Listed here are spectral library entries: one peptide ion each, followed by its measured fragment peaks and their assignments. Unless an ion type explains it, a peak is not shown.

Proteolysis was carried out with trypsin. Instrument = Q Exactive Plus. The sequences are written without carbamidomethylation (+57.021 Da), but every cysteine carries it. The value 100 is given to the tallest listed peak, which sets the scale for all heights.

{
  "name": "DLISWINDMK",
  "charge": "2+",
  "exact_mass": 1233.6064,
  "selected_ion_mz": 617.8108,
  "ions": [[86.097, 78, "imm(L/I)"], [129.102, 3, "y1-H2O"], [147.112, 7, "y1"], [159.091, 6, "imm(W)"], [201.123, 100, "a2"], [229.118, 67, "b2"], [274.118, 9, "SW internal"], [278.153, 14, "y2"], [314.207, 2, "a3"], [342.202, 8, "b3"], [343.161, 4, "IND internal"], [369.192, 3, "ISW-H2O internal"], [387.203, 2, "ISW internal"], [393.180, 7, "y3"], [411.224, 3, "b4-H2O"], [429.235, 2, "b4"], [507.223, 21, "y4"], [529.238, 3, "WIND internal"], [620.309, 26, "y5"], [806.384, 26, "y6"], [893.418, 84, "y7"], [1006.504, 30, "y8"]]
}
Match probability: 99%

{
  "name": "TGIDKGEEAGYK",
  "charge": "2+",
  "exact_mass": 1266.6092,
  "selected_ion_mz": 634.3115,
  "ions": [[129.102, 100, "y1-H2O"], [130.086, 20, "y1-NH3"], [136.076, 34, "imm(Y)"], [147.113, 44, "y1"], [244.130, 15, "DK internal"], [310.176, 12, "y2"], [367.200, 12, "y3"], [387.189, 14, "b4"], [438.233, 21, "y4"], [498.736, 14, "y9 2+"], [555.278, 11, "y10 2+"], [625.313, 69, "p-H2O 2+"], [753.342, 80, "y7"], [881.440, 34, "y8"], [958.438, 17, "b10"], [996.466, 67, "y9"]]
}
Match probability: 99%

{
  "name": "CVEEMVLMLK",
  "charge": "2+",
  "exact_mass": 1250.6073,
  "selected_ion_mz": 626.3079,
  "ions": [[102.055, 4, "imm(E)"], [104.053, 3, "imm(M)"], [129.102, 10, "y1-H2O"], [130.086, 9, "y1-NH3"], [133.043, 14, "a1"], [147.112, 18, "y1"], [232.111, 100, "a2"], [260.106, 30, "b2"], [260.196, 12, "y2"], [389.148, 9, "b3"], [391.235, 13, "y3"], [489.201, 3, "VEEM internal"], [504.319, 12, "y4"], [518.187, 3, "b4"], [603.387, 4, "y5"], [617.304, 3, "p-H2O 2+"], [734.427, 8, "y6"], [863.469, 13, "y7"], [974.497, 4, "y8-H2O"], [975.487, 3, "y8-NH3"], [992.515, 46, "y8"]]
}
Match probability: 90%

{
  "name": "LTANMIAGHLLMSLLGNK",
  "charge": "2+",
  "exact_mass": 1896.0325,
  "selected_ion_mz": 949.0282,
  "ions": [[318.177, 43, "y3"], [400.214, 12, "b4"], [531.258, 21, "b5"], [544.345, 11, "y5"], [631.376, 18, "y6"], [841.958, 18, "y16 2+"], [875.494, 17, "y8"], [988.581, 18, "y9"], [1135.619, 20, "b11"], [1182.662, 58, "y11"], [1253.701, 100, "y12"], [1266.658, 16, "b12"], [1366.788, 22, "y13"]]
}
Match probability: 99%

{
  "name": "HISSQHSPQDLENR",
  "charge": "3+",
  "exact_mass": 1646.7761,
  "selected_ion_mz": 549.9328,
  "ions": [[175.119, 10, "y1"], [223.155, 66, "a2"], [225.098, 8, "HS internal"], [226.119, 6, "PQ internal"], [251.150, 42, "b2"], [272.136, 5, "y2-NH3"], [289.162, 21, "y2"], [341.146, 5, "PQD internal"], [345.670, 39, "b6 2+"], [389.185, 33, "b7 2+"], [427.702, 7, "y7-NH3 2+"], [436.218, 42, "y7 2+"], [440.188, 8, "SSQH internal"], [525.279, 5, "a5"], [531.290, 25, "y4"], [535.263, 14, "b5-H2O"], [539.256, 9, "y9-H2O 2+"], [543.929, 31, "p-H2O 3+"], [548.265, 5, "y9 2+"], [553.273, 31, "b5"], [559.255, 4, "b10 2+"], [646.317, 21, "y5"], [699.324, 23, "y12 2+"], [746.865, 7, "y13-H2O 2+"], [747.364, 8, "y13-H2O 2+ isotope"], [755.870, 9, "y13 2+"], [757.346, 7, "y6-NH3"], [759.353, 5, "b7-H2O"], [774.373, 15, "y6"], [777.361, 8, "b7"], [854.400, 5, "y7-NH3"], [871.427, 100, "y7"], [958.459, 29, "y8"], [1095.520, 6, "y9"]]
}
Match probability: 99%